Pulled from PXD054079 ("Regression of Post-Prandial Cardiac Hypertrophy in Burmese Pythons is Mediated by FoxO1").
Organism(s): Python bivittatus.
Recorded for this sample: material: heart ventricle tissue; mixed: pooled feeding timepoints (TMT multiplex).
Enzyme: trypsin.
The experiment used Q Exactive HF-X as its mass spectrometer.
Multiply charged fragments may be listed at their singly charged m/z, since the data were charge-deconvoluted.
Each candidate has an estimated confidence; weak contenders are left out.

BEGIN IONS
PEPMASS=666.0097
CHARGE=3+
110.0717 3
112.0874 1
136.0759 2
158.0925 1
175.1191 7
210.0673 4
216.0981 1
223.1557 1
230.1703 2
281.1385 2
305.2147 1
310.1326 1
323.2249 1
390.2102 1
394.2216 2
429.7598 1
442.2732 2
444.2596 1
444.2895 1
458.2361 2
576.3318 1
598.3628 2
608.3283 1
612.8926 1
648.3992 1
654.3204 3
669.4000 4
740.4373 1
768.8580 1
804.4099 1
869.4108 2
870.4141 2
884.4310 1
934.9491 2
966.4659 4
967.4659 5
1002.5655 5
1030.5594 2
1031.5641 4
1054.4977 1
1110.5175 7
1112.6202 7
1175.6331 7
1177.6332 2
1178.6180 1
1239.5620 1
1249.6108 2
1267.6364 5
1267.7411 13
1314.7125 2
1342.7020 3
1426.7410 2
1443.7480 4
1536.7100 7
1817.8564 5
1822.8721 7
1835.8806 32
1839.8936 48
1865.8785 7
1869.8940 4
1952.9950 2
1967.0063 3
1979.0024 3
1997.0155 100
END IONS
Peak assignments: y1 = 175.12; y10 = 1110.52; a8 = 1002.57; b4-NH3 = 669.40; y8 = 966.47; b12 = 1443.75; b11 = 1342.70; y5 = 654.32; Imm-Y = 136.08; b3-NH3 = 598.36; a11 = 1314.71; y7 iso1 = 870.41; y7 = 869.41; b8 = 1030.56; b5-NH3 = 740.44; y1-NH3 = 158.09; y11 = 1239.56; Imm-R-NH3 = 112.09; intact tag = 305.21; y3 = 390.21
Plausible peptides: {"(tmtpro)-RPGAAEGSPSQTYSQR": 0.90}
Modified residues: a TMTpro tag on the N-terminus
Molecular formula: C77[13C]7H135N25[15N]2O29
Theoretical neutral mass: 1995.0095 Da
Share of listed intensity explained: 16%
Backbone bonds with an ion: 8 of 15
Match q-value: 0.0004
Neutral mass: 1995.007 Da
Residues whose order the peaks leave open: R1-A5, G7-S8, S10-Q11, S14-Q15